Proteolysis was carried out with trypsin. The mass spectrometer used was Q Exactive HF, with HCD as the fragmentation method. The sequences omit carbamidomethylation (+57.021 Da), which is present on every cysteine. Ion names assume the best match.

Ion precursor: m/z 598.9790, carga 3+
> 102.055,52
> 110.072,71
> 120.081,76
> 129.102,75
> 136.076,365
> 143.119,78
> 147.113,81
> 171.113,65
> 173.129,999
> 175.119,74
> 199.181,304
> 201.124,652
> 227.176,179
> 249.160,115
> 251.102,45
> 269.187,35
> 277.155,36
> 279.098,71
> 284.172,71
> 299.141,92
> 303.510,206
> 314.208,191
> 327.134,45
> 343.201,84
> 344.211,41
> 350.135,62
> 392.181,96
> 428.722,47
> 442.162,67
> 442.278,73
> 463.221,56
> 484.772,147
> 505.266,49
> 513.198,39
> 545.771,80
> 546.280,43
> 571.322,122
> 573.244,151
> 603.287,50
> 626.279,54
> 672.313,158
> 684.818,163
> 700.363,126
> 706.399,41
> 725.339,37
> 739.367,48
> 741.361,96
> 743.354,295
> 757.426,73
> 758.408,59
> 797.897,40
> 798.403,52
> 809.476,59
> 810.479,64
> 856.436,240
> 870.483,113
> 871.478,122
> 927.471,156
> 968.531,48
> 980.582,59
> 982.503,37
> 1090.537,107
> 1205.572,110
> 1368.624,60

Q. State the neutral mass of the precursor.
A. It is 1793.915 Da, since (m/z − 1.00728) × 3 gives that value.

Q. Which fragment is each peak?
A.
  147.113 y1
  284.172 y2
  573.244 y4
  672.313 y5
  743.354 y6
  856.436 y7
  428.722 y7++
  927.471 y8
  1090.537 y9
  545.771 y9++
  1205.572 y10
  603.287 y10++
  1368.624 y11
  684.818 y11++
  741.361 y12++
  797.897 y13++
  201.124 b2
  314.208 b3
  129.102 y1-H2O
  725.339 y6-H2O
  173.129 a2
  143.119 internal AV-CO
  171.113 internal AV
  199.181 internal LL-CO
  227.176 internal LL
  249.160 internal LY-CO
  251.102 internal YD-CO
  277.155 internal LY
  279.098 internal YD
  350.135 internal DYA
  392.181 internal LYD
  442.162 internal YDY
  463.221 internal DYAL
  505.266 internal LLYD
  513.198 internal YDYA
  102.055 imm. E
  110.072 imm. H
  136.076 imm. Y
  798.403 y13++ isotope

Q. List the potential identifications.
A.
1. SLLLYDYALAVCEHK (prob. 0.99)
Looks chimeric with: PKDLLLEIGLEEVPAR/3 at m/z 598.01, with y1 175.119, y4 442.278, y5 571.322, y6 700.363, b7 809.476